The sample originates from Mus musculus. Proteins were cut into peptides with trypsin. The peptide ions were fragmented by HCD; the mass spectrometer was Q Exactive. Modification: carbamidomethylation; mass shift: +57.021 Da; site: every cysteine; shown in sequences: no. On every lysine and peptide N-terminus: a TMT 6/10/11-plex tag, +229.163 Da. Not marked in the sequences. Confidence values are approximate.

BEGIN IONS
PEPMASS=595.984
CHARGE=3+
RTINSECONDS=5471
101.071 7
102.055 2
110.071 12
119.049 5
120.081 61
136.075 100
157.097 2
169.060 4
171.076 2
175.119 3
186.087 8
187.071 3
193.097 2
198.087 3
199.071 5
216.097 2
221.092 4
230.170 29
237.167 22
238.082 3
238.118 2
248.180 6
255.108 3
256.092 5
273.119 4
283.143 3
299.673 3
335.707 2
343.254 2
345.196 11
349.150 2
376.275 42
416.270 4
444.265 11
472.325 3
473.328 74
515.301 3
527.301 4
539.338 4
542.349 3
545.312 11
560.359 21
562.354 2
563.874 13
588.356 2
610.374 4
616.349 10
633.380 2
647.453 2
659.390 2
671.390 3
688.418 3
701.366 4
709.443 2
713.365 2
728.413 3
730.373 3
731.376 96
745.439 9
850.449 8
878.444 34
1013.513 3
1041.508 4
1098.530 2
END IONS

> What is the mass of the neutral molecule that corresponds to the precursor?
1784.930 Da [(m/z − 1.00728) × 3].

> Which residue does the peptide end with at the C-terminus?
Lysine [K].

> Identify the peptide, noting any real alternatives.
DVTADFYGQSPK
Conf.: very strong

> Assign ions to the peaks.
y1 at 376.275; y2 at 473.328; y2^2+ at 237.167; y3 at 560.359; y4 at 688.418; y5 at 745.439; b1 at 345.196; b2 at 444.265; b3 at 545.312; b4 at 616.349; b5 at 731.376; b6 at 878.444; b7 at 1041.508; b8 at 1098.530; y3-H2O at 542.349; y4-NH3 at 671.390; y4-H2O^2+ at 335.707; y5-NH3 at 728.413; b3-H2O at 527.301; b5-H2O at 713.365; a2 at 416.270; a4 at 588.356; a6 at 850.449; a7 at 1013.513; int(GQ) at 186.087; int(AD) at 187.071; int(YG-CO) at 193.097; int(QS-H2O) at 198.087; int(QS) at 216.097; int(YG) at 221.092; int(GQS-H2O) at 255.108; int(GQS) at 273.119; int(YGQ) at 349.150; immonium Q at 101.071; immonium F at 120.081; immonium Y at 136.075; whole tag at 230.170

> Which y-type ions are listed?
y1, y2, y3, y4 and y5.

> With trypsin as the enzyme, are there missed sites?
Zero missed sites.